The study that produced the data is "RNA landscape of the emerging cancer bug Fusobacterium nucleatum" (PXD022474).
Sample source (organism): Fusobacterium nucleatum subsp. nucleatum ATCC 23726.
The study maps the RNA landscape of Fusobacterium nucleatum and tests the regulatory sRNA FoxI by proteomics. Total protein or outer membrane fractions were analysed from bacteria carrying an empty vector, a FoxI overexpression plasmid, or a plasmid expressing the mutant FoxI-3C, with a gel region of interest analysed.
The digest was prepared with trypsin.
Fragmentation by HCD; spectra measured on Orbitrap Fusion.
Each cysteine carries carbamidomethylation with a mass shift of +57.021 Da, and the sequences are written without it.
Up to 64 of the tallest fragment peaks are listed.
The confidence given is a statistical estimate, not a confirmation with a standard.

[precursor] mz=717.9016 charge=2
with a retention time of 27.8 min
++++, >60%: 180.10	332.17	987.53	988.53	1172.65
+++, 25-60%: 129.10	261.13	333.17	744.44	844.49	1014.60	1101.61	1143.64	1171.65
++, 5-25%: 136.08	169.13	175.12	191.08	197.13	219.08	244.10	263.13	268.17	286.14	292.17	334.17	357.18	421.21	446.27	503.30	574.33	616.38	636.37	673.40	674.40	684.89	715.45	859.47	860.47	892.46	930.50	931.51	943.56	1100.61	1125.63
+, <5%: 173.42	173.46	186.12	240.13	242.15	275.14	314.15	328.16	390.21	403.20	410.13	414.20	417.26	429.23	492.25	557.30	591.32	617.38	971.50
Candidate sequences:
1. YKEAVEVLLQSR (prob. 99%)
Chemical formula: C64H107N17O20 | Theoretical neutral mass: 1433.7878 Da | Error: +0.6 ppm | Explained intensity: 22% | Backbone bonds with an ion: 10 of 11 | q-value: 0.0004 | Source protein: Tetratricopeptide repeat protein (HMPREF0397_0107, D5RA72) | Position in protein: 268-279 | Organism: Fusobacterium nucleatum | Observed mass: 1433.789 Da
Assignments:
mz,ion
175.12,y1+ +R
390.21,y3+ +QS
503.30,y4+ +L
616.38,y5+ +L
715.45,y6+ +V
844.49,y7+ +E
943.56,y8+ +V
1014.60,y9+ +A
1143.64,y10+ +E
636.37,y11++ +K
292.17,b2+ +YK
421.21,b3+ +E
492.25,b4+ +A
591.32,b5+ +V
1125.63,y10-H2O+
275.14,b2-NH3+
403.20,b3-H2O+
136.08,imm Y